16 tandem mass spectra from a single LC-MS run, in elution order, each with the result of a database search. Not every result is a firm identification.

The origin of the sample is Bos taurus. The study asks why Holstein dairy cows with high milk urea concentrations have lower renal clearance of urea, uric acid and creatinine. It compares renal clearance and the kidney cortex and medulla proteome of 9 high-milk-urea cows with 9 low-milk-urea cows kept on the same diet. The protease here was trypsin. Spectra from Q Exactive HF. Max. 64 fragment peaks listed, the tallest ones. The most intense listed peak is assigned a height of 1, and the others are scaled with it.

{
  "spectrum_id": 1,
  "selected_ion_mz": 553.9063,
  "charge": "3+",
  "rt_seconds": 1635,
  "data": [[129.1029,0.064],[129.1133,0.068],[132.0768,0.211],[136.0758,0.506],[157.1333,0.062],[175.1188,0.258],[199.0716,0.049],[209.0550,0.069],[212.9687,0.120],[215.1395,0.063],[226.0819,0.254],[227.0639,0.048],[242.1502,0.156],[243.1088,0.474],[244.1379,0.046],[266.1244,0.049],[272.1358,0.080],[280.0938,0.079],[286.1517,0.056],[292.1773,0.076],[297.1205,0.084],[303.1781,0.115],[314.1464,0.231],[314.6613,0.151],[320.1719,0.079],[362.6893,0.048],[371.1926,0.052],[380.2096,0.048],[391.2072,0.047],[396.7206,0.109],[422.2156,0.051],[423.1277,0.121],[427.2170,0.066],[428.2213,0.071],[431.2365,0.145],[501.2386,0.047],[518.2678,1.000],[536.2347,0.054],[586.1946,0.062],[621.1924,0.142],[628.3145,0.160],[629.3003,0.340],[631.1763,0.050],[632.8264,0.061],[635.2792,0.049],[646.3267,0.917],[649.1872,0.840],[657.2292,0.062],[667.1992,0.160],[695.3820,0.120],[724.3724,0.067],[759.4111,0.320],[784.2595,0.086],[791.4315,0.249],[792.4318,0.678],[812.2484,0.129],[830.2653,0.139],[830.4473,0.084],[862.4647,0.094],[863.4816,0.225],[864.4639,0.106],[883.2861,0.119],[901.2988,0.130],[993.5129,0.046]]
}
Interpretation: EDC[Trioxidation]DRYALQSQQR [90%]
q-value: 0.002 | Organism: Bos taurus
Fragment ions:
129.1133: imm R
136.0758: imm Y
175.1188: y1
227.0639: b2-H2O
242.1502: LQ internal
272.1358: DR internal
286.1517: y2-NH3
292.1773: RY-CO internal
303.1781: y2
314.6613: y5-H2O++
320.1719: RY internal
380.2096: y6++
391.2072: RYA internal
422.2156: y10+++
423.1277: C[Trioxidation]DR internal
431.2365: y3
501.2386: y4-NH3
518.2678: y4
586.1946: C[Trioxidation]DRY internal
628.3145: y5-H2O
629.3003: y5-NH3
632.8264: y10++
646.3267: y5
649.1872: b5-H2O
667.1992: b5
759.4111: y6
812.2484: b6-H2O
830.2653: b6
830.4473: y7
883.2861: b7-H2O
901.2988: b7
993.5129: y8

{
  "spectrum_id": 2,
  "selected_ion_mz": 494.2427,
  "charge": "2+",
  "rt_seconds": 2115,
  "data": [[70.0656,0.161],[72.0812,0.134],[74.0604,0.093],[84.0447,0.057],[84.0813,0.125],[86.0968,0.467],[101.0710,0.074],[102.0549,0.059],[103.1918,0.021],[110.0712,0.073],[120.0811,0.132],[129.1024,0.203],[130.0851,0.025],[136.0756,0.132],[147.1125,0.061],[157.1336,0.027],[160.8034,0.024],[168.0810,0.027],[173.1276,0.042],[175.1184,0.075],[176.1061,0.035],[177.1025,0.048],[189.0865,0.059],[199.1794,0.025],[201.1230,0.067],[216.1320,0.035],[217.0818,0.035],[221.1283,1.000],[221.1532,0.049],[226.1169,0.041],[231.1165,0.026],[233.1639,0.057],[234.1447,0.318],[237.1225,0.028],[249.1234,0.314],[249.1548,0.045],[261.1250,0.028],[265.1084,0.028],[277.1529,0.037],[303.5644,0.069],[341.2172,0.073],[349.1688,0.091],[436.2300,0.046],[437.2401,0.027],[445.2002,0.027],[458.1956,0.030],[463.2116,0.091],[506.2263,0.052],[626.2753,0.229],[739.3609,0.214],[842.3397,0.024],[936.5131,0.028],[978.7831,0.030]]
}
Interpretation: TFIYNN[Deamidated]SK [98%]
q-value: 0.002 | Organism: Bos taurus
Fragment ions:
74.0604: a1
84.0813: imm K-NH3
86.0968: imm L/I
120.0811: imm F
129.1024: y1-H2O
130.0851: y1-NH3
136.0756: imm Y
147.1125: y1
216.1320: y2-H2O
221.1283: a2
231.1165: b2-H2O
234.1447: y2
249.1234: b2
277.1529: IY internal
349.1688: y3
445.2002: y4-H2O
463.2116: y4
506.2263: IYNN[Deamidated] internal
626.2753: y5
739.3609: y6

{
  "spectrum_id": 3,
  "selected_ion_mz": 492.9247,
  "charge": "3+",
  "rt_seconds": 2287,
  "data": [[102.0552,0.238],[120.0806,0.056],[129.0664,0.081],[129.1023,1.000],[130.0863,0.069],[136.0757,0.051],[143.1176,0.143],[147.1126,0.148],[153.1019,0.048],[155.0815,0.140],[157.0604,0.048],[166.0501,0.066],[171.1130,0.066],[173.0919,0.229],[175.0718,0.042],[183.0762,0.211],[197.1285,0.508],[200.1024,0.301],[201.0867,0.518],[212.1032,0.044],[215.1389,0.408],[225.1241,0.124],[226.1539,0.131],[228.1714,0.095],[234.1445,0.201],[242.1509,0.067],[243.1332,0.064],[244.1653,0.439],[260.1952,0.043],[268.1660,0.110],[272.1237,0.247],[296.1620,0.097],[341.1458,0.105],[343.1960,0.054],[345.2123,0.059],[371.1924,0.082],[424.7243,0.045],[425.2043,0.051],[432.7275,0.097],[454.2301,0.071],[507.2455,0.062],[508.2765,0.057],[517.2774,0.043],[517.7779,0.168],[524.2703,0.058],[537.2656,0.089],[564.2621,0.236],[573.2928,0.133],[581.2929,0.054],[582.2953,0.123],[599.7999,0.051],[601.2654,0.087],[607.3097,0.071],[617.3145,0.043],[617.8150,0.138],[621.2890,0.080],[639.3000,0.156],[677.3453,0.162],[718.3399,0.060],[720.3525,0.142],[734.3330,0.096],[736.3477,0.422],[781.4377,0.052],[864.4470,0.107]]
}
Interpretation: ELAEAVKP[Oxidation]DYTPK [30%]
Fragment ions:
102.0552: a1
129.1023: y1-H2O
130.0863: y1-NH3
136.0757: imm Y
147.1126: y1
215.1389: a2
225.1241: b2-H2O
226.1539: y2-H2O
243.1332: b2
244.1653: y2
272.1237: AEA internal
296.1620: b3-H2O
345.2123: y3
371.1924: AEAV internal
425.2043: b4-H2O
432.7275: y7++
508.2765: y4
517.7779: y9++
573.2928: y10-H2O++
582.2953: y10++
617.8150: y11++
718.3399: y6-H2O
736.3477: y6
864.4470: y7

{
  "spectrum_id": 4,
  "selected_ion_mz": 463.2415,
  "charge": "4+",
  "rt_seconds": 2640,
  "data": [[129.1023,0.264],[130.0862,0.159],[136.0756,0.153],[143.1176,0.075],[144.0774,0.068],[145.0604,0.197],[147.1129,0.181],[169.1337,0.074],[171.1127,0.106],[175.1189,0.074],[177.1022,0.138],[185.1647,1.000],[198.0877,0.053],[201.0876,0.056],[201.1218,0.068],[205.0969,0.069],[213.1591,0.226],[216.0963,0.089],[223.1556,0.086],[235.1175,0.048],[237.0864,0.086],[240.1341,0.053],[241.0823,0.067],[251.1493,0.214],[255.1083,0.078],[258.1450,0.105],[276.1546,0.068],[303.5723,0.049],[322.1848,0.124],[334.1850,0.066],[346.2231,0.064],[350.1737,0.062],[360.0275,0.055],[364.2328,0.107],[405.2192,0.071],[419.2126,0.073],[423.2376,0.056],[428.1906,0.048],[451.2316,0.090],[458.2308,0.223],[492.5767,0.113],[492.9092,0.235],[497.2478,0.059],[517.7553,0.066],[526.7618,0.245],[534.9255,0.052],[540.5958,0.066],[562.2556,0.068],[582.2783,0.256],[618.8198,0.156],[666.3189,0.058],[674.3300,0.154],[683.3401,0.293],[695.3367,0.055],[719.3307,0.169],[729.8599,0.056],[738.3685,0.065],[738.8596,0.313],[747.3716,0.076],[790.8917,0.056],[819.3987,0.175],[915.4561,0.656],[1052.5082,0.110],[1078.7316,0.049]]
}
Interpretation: VLGSQEALHPVHYE[Methyl]EK [90%]
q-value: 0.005
Fragment ions:
129.1023: y1-H2O
130.0862: y1-NH3
136.0756: imm Y
143.1176: LG-CO internal
145.0604: GS internal
147.1129: y1
171.1127: LG internal
185.1647: a2
198.0877: SQ-H2O internal
201.0876: EA internal
213.1591: b2
216.0963: SQ internal
223.1556: LH-CO internal
235.1175: HP internal
251.1493: LH internal
258.1450: y2-H2O
276.1546: y2
322.1848: ALH internal
334.1850: HPV internal
419.2126: y3
451.2316: EALH internal
458.2308: y7++
497.2478: PVHY internal
517.7553: y8-H2O++
526.7618: y8++
582.2783: y4
618.8198: y10++
674.3300: y11-H2O++
683.3401: y11++
719.3307: y5
738.3685: y12-H2O++
738.8596: y12-NH3++
747.3716: y12++
790.8917: y13++
819.3987: y14++
915.4561: y7
1052.5082: y8

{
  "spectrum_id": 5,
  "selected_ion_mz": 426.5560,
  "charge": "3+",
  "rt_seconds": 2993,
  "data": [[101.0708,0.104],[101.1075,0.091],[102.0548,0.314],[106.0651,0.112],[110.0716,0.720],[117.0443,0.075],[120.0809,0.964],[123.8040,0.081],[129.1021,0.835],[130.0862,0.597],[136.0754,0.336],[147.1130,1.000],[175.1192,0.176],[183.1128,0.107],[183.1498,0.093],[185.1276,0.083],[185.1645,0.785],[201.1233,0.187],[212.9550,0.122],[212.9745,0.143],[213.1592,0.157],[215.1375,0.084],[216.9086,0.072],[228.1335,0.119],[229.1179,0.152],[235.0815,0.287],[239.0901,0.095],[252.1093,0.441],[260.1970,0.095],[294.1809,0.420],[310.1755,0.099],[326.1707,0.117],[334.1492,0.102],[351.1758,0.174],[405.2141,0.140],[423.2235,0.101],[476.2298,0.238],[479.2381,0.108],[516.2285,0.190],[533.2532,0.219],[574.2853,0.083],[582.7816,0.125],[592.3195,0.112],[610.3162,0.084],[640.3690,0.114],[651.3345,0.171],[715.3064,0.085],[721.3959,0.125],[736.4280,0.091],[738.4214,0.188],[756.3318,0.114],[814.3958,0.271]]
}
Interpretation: LVNH[Oxidation]FVEEFK [45%]
Fragment ions:
101.1075: imm K
102.0548: imm E
110.0716: imm H
120.0809: imm F
129.1021: y1-H2O
130.0862: y1-NH3
147.1130: y1
185.1645: a2
201.1233: VE-CO internal
213.1592: b2
229.1179: VE internal
294.1809: y2
310.1755: b3-NH3
326.1707: y5++
405.2141: y3-H2O
423.2235: y3
476.2298: y7++
533.2532: y8++
582.7816: y9++
651.3345: y5

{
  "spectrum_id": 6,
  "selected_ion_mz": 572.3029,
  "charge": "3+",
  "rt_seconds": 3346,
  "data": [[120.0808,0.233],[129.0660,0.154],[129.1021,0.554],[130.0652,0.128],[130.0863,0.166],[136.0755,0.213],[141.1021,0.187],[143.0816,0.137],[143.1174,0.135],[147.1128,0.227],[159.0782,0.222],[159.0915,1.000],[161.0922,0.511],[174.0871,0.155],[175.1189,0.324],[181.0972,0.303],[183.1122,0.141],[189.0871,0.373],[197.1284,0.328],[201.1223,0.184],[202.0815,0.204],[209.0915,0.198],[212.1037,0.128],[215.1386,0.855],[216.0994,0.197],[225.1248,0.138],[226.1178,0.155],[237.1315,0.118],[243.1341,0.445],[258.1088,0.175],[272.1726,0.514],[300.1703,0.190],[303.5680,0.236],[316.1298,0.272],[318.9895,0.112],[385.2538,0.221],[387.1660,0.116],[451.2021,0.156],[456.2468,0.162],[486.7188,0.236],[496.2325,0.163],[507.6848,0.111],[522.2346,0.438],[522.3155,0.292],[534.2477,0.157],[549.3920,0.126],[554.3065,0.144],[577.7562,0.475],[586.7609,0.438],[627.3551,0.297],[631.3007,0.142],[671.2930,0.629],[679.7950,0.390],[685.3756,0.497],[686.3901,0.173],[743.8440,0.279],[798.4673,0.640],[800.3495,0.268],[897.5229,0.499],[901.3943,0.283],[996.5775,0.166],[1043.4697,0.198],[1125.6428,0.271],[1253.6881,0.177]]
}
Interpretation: TSNSAGAEVVLYHLPR via the M+1 peak [98%]
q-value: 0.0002 | Organism: Bos taurus
Fragment ions:
136.0755: imm Y
161.0922: a2
175.1189: y1
189.0871: b2
216.0994: SAG internal
258.1088: GAE internal
272.1726: y2
385.2538: y3
522.3155: y4
627.3551: y11++
685.3756: y5
798.4673: y6
800.3495: b9-NH3
897.5229: y7
1125.6428: y9
1253.6881: y11

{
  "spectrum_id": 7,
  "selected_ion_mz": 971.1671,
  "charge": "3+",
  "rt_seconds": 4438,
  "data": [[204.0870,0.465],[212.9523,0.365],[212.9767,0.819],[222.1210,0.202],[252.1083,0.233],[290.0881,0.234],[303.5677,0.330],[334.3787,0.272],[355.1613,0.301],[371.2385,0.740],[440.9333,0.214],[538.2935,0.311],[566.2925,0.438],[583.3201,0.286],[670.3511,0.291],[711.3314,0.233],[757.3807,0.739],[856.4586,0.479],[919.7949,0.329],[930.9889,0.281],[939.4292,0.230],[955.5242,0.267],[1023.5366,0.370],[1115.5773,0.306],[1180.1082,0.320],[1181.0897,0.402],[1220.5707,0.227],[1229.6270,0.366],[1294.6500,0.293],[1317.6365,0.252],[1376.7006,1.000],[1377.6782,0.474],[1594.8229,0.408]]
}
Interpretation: VGPAEVENALAEHPAVAE[Methyl]SAVVSSPDPVR [35%]
Fragment ions:
355.1613: GPAE internal
371.2385: y3
566.2925: y5-NH3
583.3201: y5
670.3511: y6
757.3807: y7
856.4586: y8
930.9889: y18++
955.5242: y9
1115.5773: y22++
1180.1082: y23++
1229.6270: y24++
1317.6365: b13
1594.8229: y16

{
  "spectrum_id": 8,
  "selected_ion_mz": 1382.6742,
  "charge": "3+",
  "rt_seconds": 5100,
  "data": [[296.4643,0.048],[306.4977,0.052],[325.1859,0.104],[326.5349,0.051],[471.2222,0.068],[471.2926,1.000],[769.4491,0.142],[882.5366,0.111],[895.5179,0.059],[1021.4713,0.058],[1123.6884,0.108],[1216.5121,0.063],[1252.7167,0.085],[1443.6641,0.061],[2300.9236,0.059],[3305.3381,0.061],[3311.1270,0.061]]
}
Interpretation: EFASQNPDC[Propionamide]LEHLAASSGTGSSDFEQLEQILNAIPQVK via the M+1 peak [55%]
Fragment ions:
325.1859: PQV internal
471.2926: y4
769.4491: y7
882.5366: y8
1123.6884: y10
1252.7167: y11

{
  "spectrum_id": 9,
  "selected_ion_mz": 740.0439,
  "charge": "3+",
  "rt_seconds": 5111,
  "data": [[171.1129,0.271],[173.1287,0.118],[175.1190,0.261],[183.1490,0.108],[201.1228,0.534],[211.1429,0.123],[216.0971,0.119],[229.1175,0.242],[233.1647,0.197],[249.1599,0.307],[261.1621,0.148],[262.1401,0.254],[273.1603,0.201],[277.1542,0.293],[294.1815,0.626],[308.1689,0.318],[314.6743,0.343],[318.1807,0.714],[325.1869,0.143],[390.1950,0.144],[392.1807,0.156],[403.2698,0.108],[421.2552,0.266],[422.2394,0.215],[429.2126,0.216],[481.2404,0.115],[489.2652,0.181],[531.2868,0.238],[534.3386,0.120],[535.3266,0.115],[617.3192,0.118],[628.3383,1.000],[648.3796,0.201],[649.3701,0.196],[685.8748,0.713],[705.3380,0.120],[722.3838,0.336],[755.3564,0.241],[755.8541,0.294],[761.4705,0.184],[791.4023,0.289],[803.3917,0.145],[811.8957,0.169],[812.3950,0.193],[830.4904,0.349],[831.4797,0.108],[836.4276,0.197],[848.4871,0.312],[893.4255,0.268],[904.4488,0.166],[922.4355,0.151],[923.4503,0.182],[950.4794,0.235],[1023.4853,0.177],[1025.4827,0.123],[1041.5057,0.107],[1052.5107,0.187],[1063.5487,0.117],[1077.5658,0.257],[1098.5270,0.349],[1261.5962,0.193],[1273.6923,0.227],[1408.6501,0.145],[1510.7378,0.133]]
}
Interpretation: IGFLYLTFYGHTWQVQDK via the M+2 peak [99%]
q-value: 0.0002 | Organism: Bos taurus
Fragment ions:
171.1129: b2
262.1401: y2
318.1807: b3
390.1950: y3
481.2404: GFLY internal
489.2652: y4
617.3192: y5
755.3564: y12++
755.8541: y12++ isotope
791.4023: b13-H2O++
803.3917: y6
811.8957: y13++
812.3950: y13++ isotope
893.4255: y14++
904.4488: y7
1023.4853: y8-H2O
1041.5057: y8
1098.5270: y9
1261.5962: y10
1408.6501: y11

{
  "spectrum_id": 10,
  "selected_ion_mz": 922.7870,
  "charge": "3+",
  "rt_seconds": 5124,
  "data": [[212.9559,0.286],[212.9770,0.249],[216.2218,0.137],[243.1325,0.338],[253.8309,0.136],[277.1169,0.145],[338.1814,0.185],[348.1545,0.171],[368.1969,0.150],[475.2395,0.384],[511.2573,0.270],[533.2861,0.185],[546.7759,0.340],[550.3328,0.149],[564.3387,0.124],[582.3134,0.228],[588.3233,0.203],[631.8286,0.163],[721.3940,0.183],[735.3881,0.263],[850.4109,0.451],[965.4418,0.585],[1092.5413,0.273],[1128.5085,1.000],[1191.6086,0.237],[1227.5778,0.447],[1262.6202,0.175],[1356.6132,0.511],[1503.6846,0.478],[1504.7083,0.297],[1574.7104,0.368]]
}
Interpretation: LELVHQGPM[Oxidation]AVAFEVYDDFLHYR via the M+1 peak [95%]
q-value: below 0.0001
Fragment ions:
243.1325: b2
277.1169: FE internal
338.1814: y2
348.1545: AFE internal
368.1969: y5++
475.2395: y3
511.2573: b9++
546.7759: b10++
588.3233: y4
631.8286: b12++
735.3881: y5
850.4109: y6
965.4418: y7
1092.5413: b10
1128.5085: y8
1191.6086: b11
1227.5778: y9
1356.6132: y10
1503.6846: y11
1574.7104: y12

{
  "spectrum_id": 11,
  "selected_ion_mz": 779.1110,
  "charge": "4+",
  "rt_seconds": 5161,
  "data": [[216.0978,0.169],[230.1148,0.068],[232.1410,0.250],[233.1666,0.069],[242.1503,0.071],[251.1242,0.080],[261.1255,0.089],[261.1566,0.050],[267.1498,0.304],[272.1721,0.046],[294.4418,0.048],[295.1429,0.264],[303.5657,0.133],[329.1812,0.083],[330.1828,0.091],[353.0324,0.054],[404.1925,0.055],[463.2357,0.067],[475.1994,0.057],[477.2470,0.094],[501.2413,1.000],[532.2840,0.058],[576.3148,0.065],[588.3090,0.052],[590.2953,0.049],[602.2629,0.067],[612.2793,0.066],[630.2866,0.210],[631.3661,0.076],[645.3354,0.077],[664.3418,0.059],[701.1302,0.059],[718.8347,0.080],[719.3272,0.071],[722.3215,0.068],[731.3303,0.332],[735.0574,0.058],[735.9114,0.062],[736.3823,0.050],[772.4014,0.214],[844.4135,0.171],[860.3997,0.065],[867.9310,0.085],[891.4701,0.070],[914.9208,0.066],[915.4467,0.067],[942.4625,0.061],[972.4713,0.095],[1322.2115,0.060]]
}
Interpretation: FFVSISLPYMTQGFWDNSM[Oxidation]LTEPGDGR via the M+2 peak [40%] or FFVSISLPYM[Oxidation]TQGFWDNSMLTEPGDGR via the M+2 peak [35%] or FFVSISLPYMTQGFW[Oxidation]DNSMLTEPGDGR via the M+2 peak [5%]
Organism: Bos taurus
Fragment ions (first sequence):
230.1148: TQ internal
232.1410: y2
251.1242: y5++
261.1255: PY internal
267.1498: a2
295.1429: b2
404.1925: y4
463.2357: b4-H2O
501.2413: y5
576.3148: b5-H2O
612.2793: y6-H2O
630.2866: y6
731.3303: y7
844.4135: y8

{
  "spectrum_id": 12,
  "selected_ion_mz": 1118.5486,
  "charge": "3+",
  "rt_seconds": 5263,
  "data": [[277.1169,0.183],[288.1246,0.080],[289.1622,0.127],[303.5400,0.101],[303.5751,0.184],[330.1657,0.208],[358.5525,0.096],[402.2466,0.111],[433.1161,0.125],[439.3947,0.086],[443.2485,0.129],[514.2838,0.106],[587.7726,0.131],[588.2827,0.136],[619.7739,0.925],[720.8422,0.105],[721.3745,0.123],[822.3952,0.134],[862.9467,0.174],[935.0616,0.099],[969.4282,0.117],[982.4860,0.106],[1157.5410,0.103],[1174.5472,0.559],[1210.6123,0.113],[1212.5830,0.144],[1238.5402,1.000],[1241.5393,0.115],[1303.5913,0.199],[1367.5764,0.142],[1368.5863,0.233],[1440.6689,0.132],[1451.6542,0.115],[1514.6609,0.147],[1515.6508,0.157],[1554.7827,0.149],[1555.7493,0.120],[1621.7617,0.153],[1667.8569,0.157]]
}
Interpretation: TDLLALDPHSVDYLLGLFEPGDM[Oxidation]QYELNR via the M+3 peak [85%] or TDLLALDPHSVDYLLGLFEP[Oxidation]GDMQYELNR via the M+3 peak [5%]
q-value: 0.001 | Organism: Bos taurus
Fragment ions (first sequence):
277.1169: FE internal
289.1622: y2
330.1657: b3
402.2466: y3
443.2485: b4
514.2838: b5
587.7726: y10-CH4SO++
619.7739: y10++
720.8422: b13++
822.3952: y6
969.4282: y7
1174.5472: y10-CH4SO
1238.5402: y10
1303.5913: y11-CH4SO
1367.5764: y11
1368.5863: y11 isotope
1440.6689: b13
1514.6609: y12

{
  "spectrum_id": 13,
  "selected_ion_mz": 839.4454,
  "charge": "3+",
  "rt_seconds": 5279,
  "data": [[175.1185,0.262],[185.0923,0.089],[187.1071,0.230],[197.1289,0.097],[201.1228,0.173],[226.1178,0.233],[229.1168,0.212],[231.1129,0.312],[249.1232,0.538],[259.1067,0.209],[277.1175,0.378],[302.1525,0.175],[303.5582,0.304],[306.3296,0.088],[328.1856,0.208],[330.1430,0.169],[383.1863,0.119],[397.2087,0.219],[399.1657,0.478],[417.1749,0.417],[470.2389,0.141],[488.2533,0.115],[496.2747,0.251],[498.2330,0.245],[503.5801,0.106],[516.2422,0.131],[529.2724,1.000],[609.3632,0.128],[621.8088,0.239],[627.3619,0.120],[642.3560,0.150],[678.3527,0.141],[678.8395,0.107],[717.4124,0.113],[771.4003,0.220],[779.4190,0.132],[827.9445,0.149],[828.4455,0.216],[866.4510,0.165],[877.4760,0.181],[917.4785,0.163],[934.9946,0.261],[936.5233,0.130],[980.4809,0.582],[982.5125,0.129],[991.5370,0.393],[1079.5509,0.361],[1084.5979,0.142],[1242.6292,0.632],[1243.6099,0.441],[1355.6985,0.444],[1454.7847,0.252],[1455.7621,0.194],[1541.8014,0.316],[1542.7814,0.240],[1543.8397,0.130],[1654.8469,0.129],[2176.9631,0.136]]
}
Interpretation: EFASVLDVLSVIYVNSHLPQER via the M+1 peak [99%]
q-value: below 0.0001 | Organism: Bos taurus
Fragment ions:
175.1185: y1
187.1071: SV internal
201.1228: LS internal
226.1178: PQ internal
229.1168: LD internal
249.1232: a2
259.1067: b2-H2O
277.1175: b2
328.1856: VLD internal
330.1430: b3-H2O
417.1749: b4-H2O
516.2422: b5-H2O
529.2724: y4
621.8088: y10++
642.3560: y5
678.3527: y11++
771.4003: y13++
779.4190: y6
827.9445: y14++
828.4455: y14++ isotope
866.4510: y7
877.4760: y15++
934.9946: y16++
980.4809: y8
991.5370: y17++
1079.5509: y9
1084.5979: y19++
1242.6292: y10
1355.6985: y11
1454.7847: y12
1541.8014: y13

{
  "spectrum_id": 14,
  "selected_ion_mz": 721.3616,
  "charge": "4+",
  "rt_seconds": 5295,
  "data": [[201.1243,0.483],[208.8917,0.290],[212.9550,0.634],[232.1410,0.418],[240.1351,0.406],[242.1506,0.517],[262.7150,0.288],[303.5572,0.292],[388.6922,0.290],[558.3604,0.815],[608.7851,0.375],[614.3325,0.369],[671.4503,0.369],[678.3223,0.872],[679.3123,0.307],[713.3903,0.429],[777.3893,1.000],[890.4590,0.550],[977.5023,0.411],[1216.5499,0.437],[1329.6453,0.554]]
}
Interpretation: LQGTHYSVQSDIWSMGLSLVEM[Oxidation]AVGR via the M+2 peak [90%]
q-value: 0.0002
Fragment ions:
201.1243: LS internal
232.1410: y2
242.1506: b2
608.7851: b11++
678.3223: y6
713.3903: y7-CH4SO
777.3893: y7
890.4590: y8
977.5023: y9
1216.5499: b11
1329.6453: b12

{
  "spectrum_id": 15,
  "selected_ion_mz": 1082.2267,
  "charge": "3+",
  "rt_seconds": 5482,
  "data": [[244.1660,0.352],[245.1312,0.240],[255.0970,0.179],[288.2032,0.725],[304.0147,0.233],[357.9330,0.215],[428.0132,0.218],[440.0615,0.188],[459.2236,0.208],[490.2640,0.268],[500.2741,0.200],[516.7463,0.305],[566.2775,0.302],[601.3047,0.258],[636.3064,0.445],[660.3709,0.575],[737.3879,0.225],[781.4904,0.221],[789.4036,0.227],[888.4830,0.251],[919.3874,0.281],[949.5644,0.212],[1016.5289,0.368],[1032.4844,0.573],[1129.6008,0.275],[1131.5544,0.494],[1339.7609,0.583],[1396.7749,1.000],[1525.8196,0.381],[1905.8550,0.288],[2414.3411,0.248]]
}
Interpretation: HYLSATDMLVSAVESLEGPLLQVEGLSDLR via the M+2 peak [90%]
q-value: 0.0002 | Organism: Bos taurus
Fragment ions:
245.1312: ML internal
288.2032: y2
490.2640: y4
516.7463: b9++
566.2775: b10++
636.3064: b12-H2O++
660.3709: y6
789.4036: y7
888.4830: y8
919.3874: b8
1016.5289: y9
1032.4844: b9
1129.6008: y10
1131.5544: b10
1339.7609: y12
1396.7749: y13
1525.8196: y14

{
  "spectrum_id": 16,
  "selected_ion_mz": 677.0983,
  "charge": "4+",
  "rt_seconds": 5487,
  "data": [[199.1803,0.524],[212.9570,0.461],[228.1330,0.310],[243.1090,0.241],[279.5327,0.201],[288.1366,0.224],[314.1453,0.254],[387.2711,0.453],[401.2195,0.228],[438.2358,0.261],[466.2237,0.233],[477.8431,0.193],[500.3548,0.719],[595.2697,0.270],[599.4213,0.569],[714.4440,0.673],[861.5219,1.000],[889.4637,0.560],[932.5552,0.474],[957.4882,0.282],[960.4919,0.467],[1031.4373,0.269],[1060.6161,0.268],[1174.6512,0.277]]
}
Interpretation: ESGPLESEAMVMGVLNQAFDVLVLR via the M+1 peak [90%]
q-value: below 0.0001 | Organism: Bos taurus
Fragment ions:
228.1330: LN internal
243.1090: NQ internal
288.1366: VMG internal
314.1453: NQA internal
387.2711: y3
401.2195: MGVL internal
466.2237: b5-H2O
500.3548: y4
595.2697: b6-H2O
599.4213: y5
714.4440: y6
861.5219: y7
932.5552: y8
1031.4373: b10
1060.6161: y9
1174.6512: y10